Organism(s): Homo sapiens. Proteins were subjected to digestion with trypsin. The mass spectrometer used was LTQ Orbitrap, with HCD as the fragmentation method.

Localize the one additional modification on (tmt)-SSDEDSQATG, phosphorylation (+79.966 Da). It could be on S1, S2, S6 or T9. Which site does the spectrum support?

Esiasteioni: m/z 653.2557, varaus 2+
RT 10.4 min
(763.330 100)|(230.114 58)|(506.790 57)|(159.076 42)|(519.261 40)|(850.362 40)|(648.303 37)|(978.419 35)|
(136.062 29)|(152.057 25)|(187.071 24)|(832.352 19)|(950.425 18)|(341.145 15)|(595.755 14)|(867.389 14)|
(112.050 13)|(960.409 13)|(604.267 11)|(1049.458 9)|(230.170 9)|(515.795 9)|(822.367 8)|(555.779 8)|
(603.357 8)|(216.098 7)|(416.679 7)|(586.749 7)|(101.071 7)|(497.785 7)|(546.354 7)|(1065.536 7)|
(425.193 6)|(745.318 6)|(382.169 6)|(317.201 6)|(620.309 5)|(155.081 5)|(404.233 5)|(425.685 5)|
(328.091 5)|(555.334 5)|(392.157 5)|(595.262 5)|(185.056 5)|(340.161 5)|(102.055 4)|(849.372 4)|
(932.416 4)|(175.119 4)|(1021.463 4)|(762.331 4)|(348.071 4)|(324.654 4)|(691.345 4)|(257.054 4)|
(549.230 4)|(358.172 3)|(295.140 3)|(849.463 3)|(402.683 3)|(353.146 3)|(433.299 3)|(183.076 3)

It is on T9, making the peptide (tmt)-SSDEDSQAT(ph)G. On the basis of b6 at 850.362, b7 at 978.419 and b8 at 1049.458, the site that fits is T9, not S6. The ion evidence from b3 at 519.261, b5 at 763.330 and b6 at 850.362 matches a modified T9 and not a modification on S2. Putting the modification on T9 matches b3 at 519.261, b5 at 763.330 and b6 at 850.362; putting it on S1 does not.

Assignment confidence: very strong
Fragment matches: immonium Q 101.071 | immonium E 102.055 | y2-H3PO4 159.076 | SQ internal 216.098 | y3-H3PO4 230.114 | tag ion 230.170 | y2 257.054 | b1 317.201 | y3 328.091 | y4-H3PO4 358.172 | b2 404.233 | b3 519.261 | parent-H3PO4(2+) 604.267 | a4 620.309 | b4 648.303 | b5-H2O 745.318 | b5 763.330 | a6 822.367 | b6-H2O 832.352 | b6 850.362 | a7 950.425 | b7-H2O 960.409 | b7 978.419 | a8 1021.463 | b8 1049.458